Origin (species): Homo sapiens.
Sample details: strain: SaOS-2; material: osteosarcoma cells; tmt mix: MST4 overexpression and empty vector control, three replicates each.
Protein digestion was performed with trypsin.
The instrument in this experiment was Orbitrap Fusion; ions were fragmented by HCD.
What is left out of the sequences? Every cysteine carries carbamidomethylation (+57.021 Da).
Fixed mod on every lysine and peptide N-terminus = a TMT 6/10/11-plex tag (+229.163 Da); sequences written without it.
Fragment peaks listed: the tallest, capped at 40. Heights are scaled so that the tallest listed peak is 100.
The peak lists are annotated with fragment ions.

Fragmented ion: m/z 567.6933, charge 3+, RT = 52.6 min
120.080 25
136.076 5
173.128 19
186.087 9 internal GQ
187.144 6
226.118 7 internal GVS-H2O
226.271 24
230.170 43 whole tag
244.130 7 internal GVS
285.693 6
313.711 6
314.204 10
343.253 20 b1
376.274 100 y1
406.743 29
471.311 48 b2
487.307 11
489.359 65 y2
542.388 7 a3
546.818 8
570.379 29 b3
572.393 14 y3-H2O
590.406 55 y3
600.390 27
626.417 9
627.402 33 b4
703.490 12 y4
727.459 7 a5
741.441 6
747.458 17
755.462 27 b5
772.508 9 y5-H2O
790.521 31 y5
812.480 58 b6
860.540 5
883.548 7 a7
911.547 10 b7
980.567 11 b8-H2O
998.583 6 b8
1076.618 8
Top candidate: LQVGQGVSLTLK
Chance of being right: 99%
PTMs: only the fixed ones
Molecular formula: C71[13C]8H139N17[15N]2O21
Error: -1.3 ppm
Matched intensity: 73%
Taxon: Homo sapiens